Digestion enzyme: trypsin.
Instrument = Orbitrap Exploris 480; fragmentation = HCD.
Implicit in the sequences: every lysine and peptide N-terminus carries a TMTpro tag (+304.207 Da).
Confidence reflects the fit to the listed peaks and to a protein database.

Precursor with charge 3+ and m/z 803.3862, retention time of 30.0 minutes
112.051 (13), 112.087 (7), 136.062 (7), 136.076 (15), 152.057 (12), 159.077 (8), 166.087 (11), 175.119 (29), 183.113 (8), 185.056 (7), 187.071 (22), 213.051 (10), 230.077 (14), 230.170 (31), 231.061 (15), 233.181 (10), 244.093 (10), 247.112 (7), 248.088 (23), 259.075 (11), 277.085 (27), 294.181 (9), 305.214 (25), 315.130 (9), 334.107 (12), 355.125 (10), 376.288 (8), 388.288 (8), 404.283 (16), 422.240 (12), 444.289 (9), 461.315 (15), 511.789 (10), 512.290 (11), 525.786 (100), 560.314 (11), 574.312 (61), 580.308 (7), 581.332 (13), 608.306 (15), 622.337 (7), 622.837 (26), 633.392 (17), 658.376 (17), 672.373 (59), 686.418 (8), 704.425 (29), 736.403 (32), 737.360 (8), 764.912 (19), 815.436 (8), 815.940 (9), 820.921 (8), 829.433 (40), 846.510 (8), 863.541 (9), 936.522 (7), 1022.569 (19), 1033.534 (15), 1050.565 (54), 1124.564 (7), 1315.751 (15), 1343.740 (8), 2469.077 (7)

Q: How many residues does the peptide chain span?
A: It has 19 residues.

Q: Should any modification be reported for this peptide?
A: Yes, it is modified: oxidation on M14.

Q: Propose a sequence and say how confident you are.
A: RPQYSNPPVQGEVM(+15.99)EGADN
Confidence: high
Alternatives: none

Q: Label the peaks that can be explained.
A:
248.088	y2+
461.315	b1+
936.522	b5+
1050.565	b6+
525.786	b6++
574.312	b7++
622.837	b8++
1343.740	b9+
672.373	b9++
736.403	b10++
764.912	b11++
829.433	b12++
230.077	y2-H2O+
231.061	y2-NH3+
1033.534	b6-NH3+
820.921	b12-NH3++
1022.569	a6+
1315.751	a9+
159.077	internal-GE-CO
187.071	internal-GE
244.093	internal-GAD
247.112	internal-VM(+15.99)
259.075	internal-M(+15.99)E-H2O
277.085	internal-M(+15.99)E
294.181	internal-PPV
315.130	internal-QGE
334.107	internal-M(+15.99)EG
422.240	internal-PPVQ
608.306	internal-PPVQGE
112.087	immonium R-NH3
136.076	immonium Y
305.214	tag ion

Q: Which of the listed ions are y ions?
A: y2.

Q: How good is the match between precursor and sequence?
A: A theoretical m/z of 803.3872 puts the error at -1.3 ppm.